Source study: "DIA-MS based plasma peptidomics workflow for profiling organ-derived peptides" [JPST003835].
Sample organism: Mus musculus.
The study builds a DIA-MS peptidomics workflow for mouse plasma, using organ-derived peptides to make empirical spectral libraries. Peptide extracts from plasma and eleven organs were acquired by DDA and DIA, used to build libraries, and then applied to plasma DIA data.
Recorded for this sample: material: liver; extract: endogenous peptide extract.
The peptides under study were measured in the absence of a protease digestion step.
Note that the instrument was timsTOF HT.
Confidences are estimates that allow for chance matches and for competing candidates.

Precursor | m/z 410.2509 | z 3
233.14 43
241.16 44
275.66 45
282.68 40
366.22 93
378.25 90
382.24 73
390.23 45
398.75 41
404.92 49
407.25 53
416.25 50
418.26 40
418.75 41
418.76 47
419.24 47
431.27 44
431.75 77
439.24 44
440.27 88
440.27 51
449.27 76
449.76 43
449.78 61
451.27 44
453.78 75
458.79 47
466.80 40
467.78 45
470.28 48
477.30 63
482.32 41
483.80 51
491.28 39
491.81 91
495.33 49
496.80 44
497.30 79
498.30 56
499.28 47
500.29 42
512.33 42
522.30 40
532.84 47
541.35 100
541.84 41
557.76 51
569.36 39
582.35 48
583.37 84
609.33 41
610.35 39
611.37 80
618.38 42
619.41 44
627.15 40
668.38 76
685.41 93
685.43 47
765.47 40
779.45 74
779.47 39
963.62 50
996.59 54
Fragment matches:
618.38: y6
611.37: b5
668.38: b6
398.75: b7++
449.27: b8++
366.22: b3-H2O
779.45: b7-NH3
390.23: b7-NH3++
440.27: b8-H2O++
496.80: b9-H2O++
497.30: b9-NH3++
583.37: a5
Call: NIRNIGKTLVT
Chance of being right: 90%
Alternative assignments: nothing close
Modified residues: none
Molecular formula: C53H97N17O16
Monoisotopic mass: 1227.7299 Da
Precursor error: +0.8 ppm
Explained intensity: 24%
Source protein: Small ribosomal subunit protein eS1 (Rps3a, P97351)
Taxon: Mus musculus
Precursor neutral mass: 1227.731 Da